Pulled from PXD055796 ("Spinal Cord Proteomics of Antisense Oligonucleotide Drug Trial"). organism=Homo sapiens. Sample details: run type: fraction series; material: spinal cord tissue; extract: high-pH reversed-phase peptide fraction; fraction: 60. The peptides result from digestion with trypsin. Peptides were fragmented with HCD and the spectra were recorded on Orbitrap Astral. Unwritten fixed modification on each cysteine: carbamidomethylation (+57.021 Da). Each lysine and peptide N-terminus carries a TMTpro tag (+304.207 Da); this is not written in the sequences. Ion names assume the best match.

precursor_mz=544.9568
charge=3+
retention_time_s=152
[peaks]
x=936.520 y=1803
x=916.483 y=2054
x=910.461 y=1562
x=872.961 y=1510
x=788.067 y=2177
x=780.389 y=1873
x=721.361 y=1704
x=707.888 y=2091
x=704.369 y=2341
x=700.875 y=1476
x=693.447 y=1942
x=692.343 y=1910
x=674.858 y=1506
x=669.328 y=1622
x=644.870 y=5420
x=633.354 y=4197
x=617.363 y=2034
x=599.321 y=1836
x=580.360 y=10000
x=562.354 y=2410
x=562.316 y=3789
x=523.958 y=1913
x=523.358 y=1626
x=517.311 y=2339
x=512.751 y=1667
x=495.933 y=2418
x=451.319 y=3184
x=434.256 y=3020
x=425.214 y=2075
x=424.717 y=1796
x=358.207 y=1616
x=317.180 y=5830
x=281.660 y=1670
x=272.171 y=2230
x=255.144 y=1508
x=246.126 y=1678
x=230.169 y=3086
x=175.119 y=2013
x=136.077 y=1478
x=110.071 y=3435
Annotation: 434.256 b1, 451.319 y1, 562.316 b2, 562.354 y2-H2O, 580.360 y2, 633.354 b3, 693.447 y3, 780.389 b4, 936.520 y5-CH4SO
ID: EQAM[+15.9949]CLEK
Conf.: 0.99
Modifications: oxidation on M4 | Mass error: -1.4 ppm | Intensity explained: 32% | Cleavages seen: 7 of 7 | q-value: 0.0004 | Measured neutral mass: 1631.849 Da | Stretches of unproven order: none